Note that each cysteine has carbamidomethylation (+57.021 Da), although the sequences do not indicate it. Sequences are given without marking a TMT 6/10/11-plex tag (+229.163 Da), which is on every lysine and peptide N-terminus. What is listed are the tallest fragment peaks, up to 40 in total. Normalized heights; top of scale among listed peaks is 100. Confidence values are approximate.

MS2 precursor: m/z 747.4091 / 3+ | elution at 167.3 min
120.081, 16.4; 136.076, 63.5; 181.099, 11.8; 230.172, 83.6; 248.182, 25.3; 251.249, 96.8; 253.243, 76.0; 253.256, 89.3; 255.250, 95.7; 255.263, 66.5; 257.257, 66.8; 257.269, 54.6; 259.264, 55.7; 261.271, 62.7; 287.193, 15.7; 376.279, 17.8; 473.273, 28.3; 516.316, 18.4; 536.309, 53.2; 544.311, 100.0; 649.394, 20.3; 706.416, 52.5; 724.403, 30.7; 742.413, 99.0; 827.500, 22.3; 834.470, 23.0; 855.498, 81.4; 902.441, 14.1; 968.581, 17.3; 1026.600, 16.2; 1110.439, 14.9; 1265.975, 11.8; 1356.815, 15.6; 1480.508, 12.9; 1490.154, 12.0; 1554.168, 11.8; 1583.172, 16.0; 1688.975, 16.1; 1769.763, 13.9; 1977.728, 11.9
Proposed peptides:
* GWAPTLIGYSMQGICK, 99%
Theoretical neutral mass: 2239.1899 Da
Intensity explained: 45%
Bonds covered: 11 of 15
Protein match: Solute carrier family 25 (Mitochondrial phosphate transporter), member 3 (MGAL_10B006256, A0A8B6FIW7)
Position in protein: 148-163
Taxon: Mytilus galloprovincialis
Observed mass: 2239.205 Da
Order taken from the database: P4-T5, G8-M11
Identified fragments: 376.279 y1, 536.309 y2, 649.394 y3, 706.416 y4, 834.470 y5, 287.193 b1, 473.273 b2, 544.311 b3, 742.413 b5, 855.498 b6, 968.581 b7, 724.403 b5-H2O, 516.316 a3, 827.500 a6, 136.076 imm. Y, 230.172 tag ion

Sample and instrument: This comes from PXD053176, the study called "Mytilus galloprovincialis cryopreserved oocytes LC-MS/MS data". Origin (species): Mytilus galloprovincialis. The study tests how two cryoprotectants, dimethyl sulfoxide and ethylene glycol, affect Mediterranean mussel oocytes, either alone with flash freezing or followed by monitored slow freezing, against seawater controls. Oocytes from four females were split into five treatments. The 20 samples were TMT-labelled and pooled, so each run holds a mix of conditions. The sample: material: oocytes; multiplexed conditions: seawater control, DMSO 1.5 M, ethylene glycol 1.5 M, each cryoprotectant with flash freezing or monitored slow freezing; fraction: 8. Proteins were digested with trypsin. Measured on LTQ Orbitrap Elite.